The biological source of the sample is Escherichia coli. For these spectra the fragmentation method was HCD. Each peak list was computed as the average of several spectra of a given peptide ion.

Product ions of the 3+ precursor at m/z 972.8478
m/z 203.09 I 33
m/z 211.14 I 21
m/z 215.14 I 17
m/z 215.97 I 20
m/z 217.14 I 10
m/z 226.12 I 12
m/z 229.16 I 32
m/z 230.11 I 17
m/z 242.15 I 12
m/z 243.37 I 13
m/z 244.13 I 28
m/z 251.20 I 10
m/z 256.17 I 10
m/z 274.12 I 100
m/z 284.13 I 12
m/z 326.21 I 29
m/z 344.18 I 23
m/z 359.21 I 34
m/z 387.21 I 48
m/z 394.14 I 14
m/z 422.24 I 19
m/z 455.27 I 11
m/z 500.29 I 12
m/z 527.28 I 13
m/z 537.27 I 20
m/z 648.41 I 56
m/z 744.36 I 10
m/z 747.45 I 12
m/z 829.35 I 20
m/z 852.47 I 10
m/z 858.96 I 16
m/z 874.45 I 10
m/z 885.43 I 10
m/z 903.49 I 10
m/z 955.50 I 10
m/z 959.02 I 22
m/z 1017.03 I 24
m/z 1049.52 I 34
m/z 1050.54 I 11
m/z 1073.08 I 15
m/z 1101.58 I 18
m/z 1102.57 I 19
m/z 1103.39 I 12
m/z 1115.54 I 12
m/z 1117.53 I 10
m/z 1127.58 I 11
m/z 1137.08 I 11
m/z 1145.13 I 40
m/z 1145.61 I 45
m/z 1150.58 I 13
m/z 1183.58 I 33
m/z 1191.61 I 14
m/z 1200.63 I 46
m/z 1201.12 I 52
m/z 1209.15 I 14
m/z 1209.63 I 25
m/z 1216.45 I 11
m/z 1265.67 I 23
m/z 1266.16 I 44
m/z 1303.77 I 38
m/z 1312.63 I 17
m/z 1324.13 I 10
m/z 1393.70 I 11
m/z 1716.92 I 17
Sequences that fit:
1. MAALIQSGLDLSPIITHRFSIDDFQK 0.90
Theoretical neutral mass: 2915.5215 Da | Protein: L-threonine 3-dehydrogenase (tdh, P07913) | Position in protein: 298-323
Peak assignments:
m/z 203.09 I 33 = b2
m/z 211.14 I 21 = ?
m/z 215.14 I 17 = ?
m/z 215.97 I 20 = ?
m/z 217.14 I 10 = ?
m/z 226.12 I 12 = ?
m/z 229.16 I 32 = ?
m/z 230.11 I 17 = ?
m/z 242.15 I 12 = ?
m/z 243.37 I 13 = ?
m/z 244.13 I 28 = ?
m/z 251.20 I 10 = ?
m/z 256.17 I 10 = int. AAL
m/z 274.12 I 100 = b3
m/z 284.13 I 12 = ?
m/z 326.21 I 29 = ?
m/z 344.18 I 23 = ?
m/z 359.21 I 34 = a4
m/z 387.21 I 48 = b4
m/z 394.14 I 14 = ?
m/z 422.24 I 19 = y3
m/z 455.27 I 11 = ?
m/z 500.29 I 12 = b5
m/z 527.28 I 13 = ?
m/z 537.27 I 20 = y4
m/z 648.41 I 56 = ?
m/z 744.36 I 10 = ?
m/z 747.45 I 12 = ?
m/z 829.35 I 20 = ?
m/z 852.47 I 10 = ?
m/z 858.96 I 16 = y14 2+
m/z 874.45 I 10 = ?
m/z 885.43 I 10 = ?
m/z 903.49 I 10 = ?
m/z 955.50 I 10 = ?
m/z 959.02 I 22 = y16 2+
m/z 1017.03 I 24 = ?
m/z 1049.52 I 34 = ?
m/z 1050.54 I 11 = ?
m/z 1073.08 I 15 = y18 2+
m/z 1101.58 I 18 = y19 2+
m/z 1102.57 I 19 = ?
m/z 1103.39 I 12 = ?
m/z 1115.54 I 12 = ?
m/z 1117.53 I 10 = ?
m/z 1127.58 I 11 = ?
m/z 1137.08 I 11 = ?
m/z 1145.13 I 40 = y20 2+
m/z 1145.61 I 45 = y20 2+ isotope
m/z 1150.58 I 13 = ?
m/z 1183.58 I 33 = ?
m/z 1191.61 I 14 = ?
m/z 1200.63 I 46 = b12
m/z 1201.12 I 52 = ?
m/z 1209.15 I 14 = y21 2+
m/z 1209.63 I 25 = ?
m/z 1216.45 I 11 = ?
m/z 1265.67 I 23 = y22 2+
m/z 1266.16 I 44 = y22 2+ isotope
m/z 1303.77 I 38 = ?
m/z 1312.63 I 17 = ?
m/z 1324.13 I 10 = ?
m/z 1393.70 I 11 = y11
m/z 1716.92 I 17 = y14